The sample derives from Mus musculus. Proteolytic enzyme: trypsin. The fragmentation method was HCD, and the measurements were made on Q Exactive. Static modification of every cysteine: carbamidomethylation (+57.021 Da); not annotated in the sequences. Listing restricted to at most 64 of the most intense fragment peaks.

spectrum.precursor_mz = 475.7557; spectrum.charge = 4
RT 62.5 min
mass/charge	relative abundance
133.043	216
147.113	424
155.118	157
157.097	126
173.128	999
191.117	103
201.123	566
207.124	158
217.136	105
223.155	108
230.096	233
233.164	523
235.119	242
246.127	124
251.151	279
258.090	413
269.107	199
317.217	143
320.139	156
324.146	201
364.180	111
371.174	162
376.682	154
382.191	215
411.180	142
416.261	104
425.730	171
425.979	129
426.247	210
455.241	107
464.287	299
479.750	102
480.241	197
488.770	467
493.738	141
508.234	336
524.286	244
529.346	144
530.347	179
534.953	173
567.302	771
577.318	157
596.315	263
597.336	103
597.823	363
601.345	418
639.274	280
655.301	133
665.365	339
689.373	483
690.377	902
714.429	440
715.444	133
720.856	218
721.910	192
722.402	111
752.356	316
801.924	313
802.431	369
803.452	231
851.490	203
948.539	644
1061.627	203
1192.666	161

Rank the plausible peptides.
LSPCLHMLPHLHFGLK, secure, 99%

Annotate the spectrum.
a2: 173.128
y14(3+): 567.302
y8: 948.539
b2: 201.123
y6: 714.429
y1: 147.113
y5: 601.345
y13(2+)+i: 802.431
y11(2+): 665.365
int PCLH: 508.234
int PCLHML: 752.356
y13(2+): 801.924
y4: 464.287
int PCLHM: 639.274
y15(3+): 596.315
Imm-C(cam): 133.043
int LHM: 382.191
y7(2+): 426.247
y7: 851.490
y9: 1061.627
y12(2+): 721.910
y13(3+): 534.953
y14(4+): 425.730
int PCL: 371.174
y10: 1192.666
y3: 317.217
int CLH: 411.180
y14(4+)+i: 425.979
int LHFG: 455.241